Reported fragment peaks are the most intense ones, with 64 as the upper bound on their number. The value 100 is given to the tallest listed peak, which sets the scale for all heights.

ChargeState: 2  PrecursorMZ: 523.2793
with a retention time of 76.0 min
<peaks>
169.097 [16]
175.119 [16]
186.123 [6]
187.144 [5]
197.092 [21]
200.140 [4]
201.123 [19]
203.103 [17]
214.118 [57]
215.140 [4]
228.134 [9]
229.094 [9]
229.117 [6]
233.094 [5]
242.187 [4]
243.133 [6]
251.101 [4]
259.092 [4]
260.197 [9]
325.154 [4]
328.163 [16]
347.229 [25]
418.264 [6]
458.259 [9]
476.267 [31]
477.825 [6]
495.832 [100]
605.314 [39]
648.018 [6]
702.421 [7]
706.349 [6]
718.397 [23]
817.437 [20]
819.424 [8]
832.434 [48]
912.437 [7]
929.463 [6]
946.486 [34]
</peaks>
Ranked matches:
1. VNNLEESLK | 99%
Molecular formula: C44H76N12O17 | Calculated mass: 1044.5451 Da | Mass error: -1.0 ppm | Cleavages seen: 7 of 8 | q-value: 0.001 | Observed mass: 1044.544 Da | Stretches of unproven order: L8-K9
Labelled peaks:
  186.123 a2
  197.092 b2-NH3
  200.140 int NL-CO
  201.123 int SL
  214.118 b2
  215.140 int LE-CO
  228.134 int NL
  229.094 int NN
  242.187 y2-H2O
  243.133 int LE
  259.092 int EE
  260.197 y2
  328.163 b3
  347.229 y3
  458.259 y4-H2O
  476.267 y4
  605.314 y5
  718.397 y6
  832.434 y7
  929.463 y8-NH3
  946.486 y8

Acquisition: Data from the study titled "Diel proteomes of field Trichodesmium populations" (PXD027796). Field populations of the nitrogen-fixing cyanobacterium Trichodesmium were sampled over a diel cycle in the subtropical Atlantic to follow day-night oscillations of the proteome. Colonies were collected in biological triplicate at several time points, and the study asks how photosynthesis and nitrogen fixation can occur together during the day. Experimental condition: organism: Trichodesmium; material: colonies of mixed morphology; setting: open ocean surface, subtropical Atlantic; extract: SDS protein extract, tryptic digest. Protease used: trypsin. Source instrument: Q Exactive HF.